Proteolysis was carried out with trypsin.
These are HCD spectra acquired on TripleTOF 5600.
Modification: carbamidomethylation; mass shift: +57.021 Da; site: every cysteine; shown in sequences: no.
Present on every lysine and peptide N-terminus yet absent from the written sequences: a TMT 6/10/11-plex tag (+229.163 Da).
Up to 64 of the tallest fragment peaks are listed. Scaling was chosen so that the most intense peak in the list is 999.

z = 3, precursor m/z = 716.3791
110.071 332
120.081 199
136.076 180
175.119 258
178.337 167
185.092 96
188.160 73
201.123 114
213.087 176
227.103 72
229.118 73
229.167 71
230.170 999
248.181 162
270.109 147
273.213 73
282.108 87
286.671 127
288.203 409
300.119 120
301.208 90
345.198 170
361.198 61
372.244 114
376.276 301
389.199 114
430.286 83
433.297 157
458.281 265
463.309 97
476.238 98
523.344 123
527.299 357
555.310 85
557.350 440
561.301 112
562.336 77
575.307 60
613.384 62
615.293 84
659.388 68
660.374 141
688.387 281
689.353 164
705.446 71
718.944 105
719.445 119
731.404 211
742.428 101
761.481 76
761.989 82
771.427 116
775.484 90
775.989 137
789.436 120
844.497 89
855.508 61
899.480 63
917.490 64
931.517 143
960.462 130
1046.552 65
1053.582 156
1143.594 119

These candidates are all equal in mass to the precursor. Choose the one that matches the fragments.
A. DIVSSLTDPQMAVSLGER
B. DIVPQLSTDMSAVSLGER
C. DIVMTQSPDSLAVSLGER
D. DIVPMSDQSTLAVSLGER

DIVMTQSPDSLAVSLGER, candidate C. Count of matched b and y ions: 8 for A, 7 for B, 14 for C and 8 for D.

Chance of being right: 99%
Fragment annotation:
175.119 y1
230.170 cleaved tag
282.108 internal SPD-H2O
300.119 internal SPD
345.198 b1
430.286 a2
458.281 b2
557.350 b3
561.301 y5
660.374 y6
688.387 b4
731.404 y7
771.427 b5-H2O
789.436 b5
844.497 y8
899.480 b6-H2O
917.490 b6
931.517 y9
1046.552 y10
1143.594 y11